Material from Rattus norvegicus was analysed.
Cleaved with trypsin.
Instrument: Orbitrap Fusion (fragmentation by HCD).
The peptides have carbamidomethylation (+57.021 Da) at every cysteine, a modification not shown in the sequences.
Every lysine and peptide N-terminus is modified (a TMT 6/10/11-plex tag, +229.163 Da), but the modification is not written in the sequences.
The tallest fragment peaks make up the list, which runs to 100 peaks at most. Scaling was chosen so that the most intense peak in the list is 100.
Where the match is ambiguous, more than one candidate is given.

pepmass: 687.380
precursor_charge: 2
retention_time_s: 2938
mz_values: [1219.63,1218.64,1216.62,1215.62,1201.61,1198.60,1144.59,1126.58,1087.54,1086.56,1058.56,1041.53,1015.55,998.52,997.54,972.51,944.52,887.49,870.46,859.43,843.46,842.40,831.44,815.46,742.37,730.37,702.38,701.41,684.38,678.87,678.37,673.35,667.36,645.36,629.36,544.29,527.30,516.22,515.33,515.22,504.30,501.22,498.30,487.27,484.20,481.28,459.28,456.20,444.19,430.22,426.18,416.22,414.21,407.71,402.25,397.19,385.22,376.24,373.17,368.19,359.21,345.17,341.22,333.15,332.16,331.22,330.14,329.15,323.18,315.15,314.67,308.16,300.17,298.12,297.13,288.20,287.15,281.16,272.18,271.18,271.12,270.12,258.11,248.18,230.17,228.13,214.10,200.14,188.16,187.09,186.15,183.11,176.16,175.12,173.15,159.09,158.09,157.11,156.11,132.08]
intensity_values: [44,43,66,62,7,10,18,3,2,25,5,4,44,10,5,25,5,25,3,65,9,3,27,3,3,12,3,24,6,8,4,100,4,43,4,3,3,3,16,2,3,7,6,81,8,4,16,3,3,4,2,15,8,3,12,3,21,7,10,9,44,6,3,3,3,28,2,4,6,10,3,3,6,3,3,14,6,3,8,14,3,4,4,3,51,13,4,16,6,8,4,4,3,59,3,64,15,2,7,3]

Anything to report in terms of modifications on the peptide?
Nope.

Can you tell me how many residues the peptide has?
Its length is 8 residues.

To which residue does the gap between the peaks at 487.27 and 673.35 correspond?
The gap is 186.08, which matches tryptophan (W), residue mass 186.08.

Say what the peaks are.
  157.11 y1-H2O
  158.09 y1-NH3
  159.09 immonium W
  175.12 y1
  200.14 LN-CO internal
  228.13 LN internal
  230.17 tag ion
  271.18 y2-NH3
  272.18 WL-CO internal
  287.15 QW-CO internal
  288.20 y2
  300.17 WL internal
  315.15 QW internal
  331.22 a1
  341.22 LNL internal
  345.17 WW-CO internal
  359.21 b1
  373.17 WW internal
  385.22 y3-NH3
  402.25 y3
  414.21 WLN internal
  459.28 a2
  487.27 b2
  498.30 y4-NH3
  501.22 QWW internal
  515.33 y4
  527.30 WLNL internal
  645.36 a3
  673.35 b3
  678.37 precursor-H2O^2
  678.87 precursor-NH3^2
  684.38 y5-NH3
  701.41 y5
  831.44 a4
  842.40 b4-NH3
  859.43 b4
  870.46 y6-NH3
  887.49 y6
  944.52 a5
  972.51 b5
  998.52 y7-NH3
  1015.55 y7
  1058.56 a6
  1086.56 b6

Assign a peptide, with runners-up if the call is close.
{"EQWWLNLR": "99%"}